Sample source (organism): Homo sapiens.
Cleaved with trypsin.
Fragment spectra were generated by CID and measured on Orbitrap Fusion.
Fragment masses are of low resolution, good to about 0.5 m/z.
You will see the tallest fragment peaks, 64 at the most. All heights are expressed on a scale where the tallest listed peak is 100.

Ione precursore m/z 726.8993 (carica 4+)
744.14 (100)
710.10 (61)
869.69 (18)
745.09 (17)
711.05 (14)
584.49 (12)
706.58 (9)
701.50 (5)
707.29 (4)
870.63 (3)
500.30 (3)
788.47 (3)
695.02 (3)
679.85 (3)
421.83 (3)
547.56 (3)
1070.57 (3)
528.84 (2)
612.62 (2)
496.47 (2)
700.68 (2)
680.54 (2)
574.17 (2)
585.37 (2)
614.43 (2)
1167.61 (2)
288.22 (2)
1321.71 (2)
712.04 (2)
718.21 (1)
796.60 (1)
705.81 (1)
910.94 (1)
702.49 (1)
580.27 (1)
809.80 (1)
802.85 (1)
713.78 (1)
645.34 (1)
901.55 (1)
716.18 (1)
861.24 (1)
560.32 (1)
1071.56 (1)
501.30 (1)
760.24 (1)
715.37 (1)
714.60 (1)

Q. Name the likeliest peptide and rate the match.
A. (+229.16)-GTPK(+229.16)PPGPPAQPPGPPNASSNPDLR
Assignment confidence: 0.99
Other contenders: none in contention

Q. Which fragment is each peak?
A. 421.83 is b4²⁺; 500.30 is y4; 501.30 is y4 iso1; 547.56 is b7²⁺; 584.49 is y11²⁺; 679.85 is b10²⁺; 701.50 is y6; 702.49 is y6 iso1; 710.10 is y14²⁺; 744.14 is b11²⁺; 788.47 is y7; 869.69 is b14²⁺; 1070.57 is y10; 1071.56 is y10 iso1; 1321.71 is y13

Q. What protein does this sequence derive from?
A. Misshapen-like kinase 1 (MINK1, Q8N4C8), residues 714 to 738.

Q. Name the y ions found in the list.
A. y4, y6, y7, y10, y11, y13 and y14.

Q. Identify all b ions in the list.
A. b4, b7, b10, b11 and b14.